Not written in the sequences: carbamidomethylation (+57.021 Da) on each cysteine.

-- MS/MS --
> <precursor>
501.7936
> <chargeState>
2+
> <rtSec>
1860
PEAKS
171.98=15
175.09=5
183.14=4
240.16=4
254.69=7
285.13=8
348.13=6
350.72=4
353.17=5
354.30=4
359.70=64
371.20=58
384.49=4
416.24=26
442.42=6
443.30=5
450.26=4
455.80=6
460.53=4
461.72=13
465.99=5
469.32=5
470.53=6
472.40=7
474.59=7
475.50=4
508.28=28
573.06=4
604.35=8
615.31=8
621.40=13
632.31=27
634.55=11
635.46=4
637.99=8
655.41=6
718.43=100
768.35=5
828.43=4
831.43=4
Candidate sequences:
* GNLPLHPVR, probability 99%
Modifications: none; Backbone bonds with an ion: 6 of 8; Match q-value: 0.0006; Measured neutral mass: 1001.573 Da
Identified fragments:
175.09	y1+
371.20	y3+
508.28	y4+
254.69	y4++
621.40	y5+
718.43	y6+
359.70	y6++
831.43	y7+
416.24	y7++
171.98	b2+
285.13	b3+
632.31	b6+
828.43	b8+
353.17	y3-H2O+
615.31	b6-NH3+

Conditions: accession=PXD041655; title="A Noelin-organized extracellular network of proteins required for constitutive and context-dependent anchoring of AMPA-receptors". The study's record names Mus musculus and Rattus norvegicus. Recorded for this sample: method: Orbitrap Elite, nanoLC-MS/MS, CID top-10, positive; genotype: wild type; treatment: affinity purification with anti-GluA1-4 antibody mix. enzyme=trypsin. For these spectra the fragmentation method was CID. Fragment m/z values are accurate only to about 0.5.